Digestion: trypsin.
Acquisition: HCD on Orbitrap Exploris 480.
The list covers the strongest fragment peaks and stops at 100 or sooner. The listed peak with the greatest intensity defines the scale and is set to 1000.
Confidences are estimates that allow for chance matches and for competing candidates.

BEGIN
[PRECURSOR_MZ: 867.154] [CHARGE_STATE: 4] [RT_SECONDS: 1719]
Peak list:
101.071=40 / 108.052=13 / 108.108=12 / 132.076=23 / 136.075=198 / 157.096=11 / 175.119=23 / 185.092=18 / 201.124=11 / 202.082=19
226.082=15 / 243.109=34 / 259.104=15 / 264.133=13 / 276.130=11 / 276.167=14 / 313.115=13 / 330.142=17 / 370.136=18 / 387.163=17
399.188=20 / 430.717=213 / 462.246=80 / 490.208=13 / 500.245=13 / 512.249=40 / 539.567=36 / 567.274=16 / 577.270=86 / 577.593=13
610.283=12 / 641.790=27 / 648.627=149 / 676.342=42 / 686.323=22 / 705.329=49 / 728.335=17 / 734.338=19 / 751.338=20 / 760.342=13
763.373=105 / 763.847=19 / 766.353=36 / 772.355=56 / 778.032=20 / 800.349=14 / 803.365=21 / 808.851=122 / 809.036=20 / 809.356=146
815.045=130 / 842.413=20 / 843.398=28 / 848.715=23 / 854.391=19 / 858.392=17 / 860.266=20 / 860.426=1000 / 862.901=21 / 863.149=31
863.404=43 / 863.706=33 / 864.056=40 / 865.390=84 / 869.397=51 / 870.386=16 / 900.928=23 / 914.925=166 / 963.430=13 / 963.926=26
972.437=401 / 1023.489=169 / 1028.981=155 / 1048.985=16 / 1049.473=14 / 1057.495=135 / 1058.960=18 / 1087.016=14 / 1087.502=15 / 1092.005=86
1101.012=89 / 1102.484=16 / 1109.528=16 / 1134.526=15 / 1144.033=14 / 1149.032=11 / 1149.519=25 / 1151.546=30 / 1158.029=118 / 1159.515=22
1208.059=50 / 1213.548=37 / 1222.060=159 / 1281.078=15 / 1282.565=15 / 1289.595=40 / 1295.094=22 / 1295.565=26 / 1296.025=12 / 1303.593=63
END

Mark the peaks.
y1 +R 175.119, y2 +T 276.167, y3 +W 462.246, y4 +D 577.270, y5 +V 676.342, y6 +S 763.373, y7 +P 860.426, y7^2+ 430.717, y8 +Y 1023.489, y8^2+ 512.249, y9 +Q 1151.546, y12^2+ +GSN 705.329, b4 490.208, b12^2+ 751.338, b13^2+ +D 808.851, b13^3+ 539.567, b14^2+ +I 865.390, b15^2+ +V 914.925, b15^3+ 610.283, b16^2+ +D 972.437, b16^3+ 648.627, b17^2+ +L 1028.981, b17^3+ 686.323, b18^2+ +G 1057.495, b19^2+ +S 1101.012, b19^3+ 734.338, b20^2+ +N 1158.029, b20^3+ 772.355, b21^2+ +Q 1222.060, b21^3+ 815.045, b22^2+ +Y 1303.593, b22^3+ 869.397, y7-18 842.413, y7-17 843.398, y9-17 1134.526, y9-18^2+ 567.274, b16-18^2+ 963.430, b16-17^2+ 963.926, b18-17^2+ 1048.985, b19-18^2+ 1092.005, b20-18^2+ 1149.032, b20-17^2+ 1149.519, b21-17^2+ 1213.548, precursor-17^4+ 862.901, int. PS-28 157.096, int. PS 185.092, int. SN 202.082, int. NQ 243.109, int. GSN 259.104, int. SNQ 330.142, int. GSNQ 387.163, int. PSVD 399.188, immonium Q 101.071, immonium Y 136.075, b13^2+ isotope 809.356, precursor-17^4+ isotope 863.149, precursor-17^4+ 2nd isotope 863.404

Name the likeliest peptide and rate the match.
DMSRPTHYERNNDIVDLGSNQYPSVDWTR, probability 99%